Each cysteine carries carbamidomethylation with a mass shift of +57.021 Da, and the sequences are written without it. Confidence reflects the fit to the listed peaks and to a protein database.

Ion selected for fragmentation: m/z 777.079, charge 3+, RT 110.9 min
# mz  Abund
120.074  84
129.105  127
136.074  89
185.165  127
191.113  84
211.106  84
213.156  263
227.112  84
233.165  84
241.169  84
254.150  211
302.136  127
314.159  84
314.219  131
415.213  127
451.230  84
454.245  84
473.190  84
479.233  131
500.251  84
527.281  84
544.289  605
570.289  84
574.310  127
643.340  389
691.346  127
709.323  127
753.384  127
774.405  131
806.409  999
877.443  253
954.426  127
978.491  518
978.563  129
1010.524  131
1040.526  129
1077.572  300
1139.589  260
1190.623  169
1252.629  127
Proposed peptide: VITAEFPSFFLVTAYVPNASR 90%
PTMs: none
Chemical formula: C111H165N25O30
Monoisotopic mass: 2328.2154 Da
Share of listed intensity explained: 59%
Bonds covered: 8 of 20
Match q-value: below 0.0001
Precursor neutral mass: 2328.215 Da
Order not fixed by the main ion series: V1-I2, T3-F10, P17-R21
Ion assignments:
| m/z | ion |
|---|---|
| 544.289 | y5 |
| 643.340 | y6 |
| 806.409 | y7 |
| 877.443 | y8 |
| 978.491 | y9 |
| 1077.572 | y10 |
| 1190.623 | y11 |
| 213.156 | b2 |
| 1139.589 | b10 |
| 1252.629 | b11 |
| 185.165 | a2 |
| 415.213 | int. ITAE |
| 136.074 | immonium Y |

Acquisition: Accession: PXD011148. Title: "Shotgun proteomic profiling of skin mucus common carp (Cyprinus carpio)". Taxon: Cyprinus carpio. Experimental condition: material: skin mucus; treatment: Ichthyophthirius multifiliis exposure by cohabitation; time: 1 day post-exposure; group: exposed 1 day. Proteins were subjected to digestion with trypsin. Tandem mass spectra were obtained on TripleTOF 5600.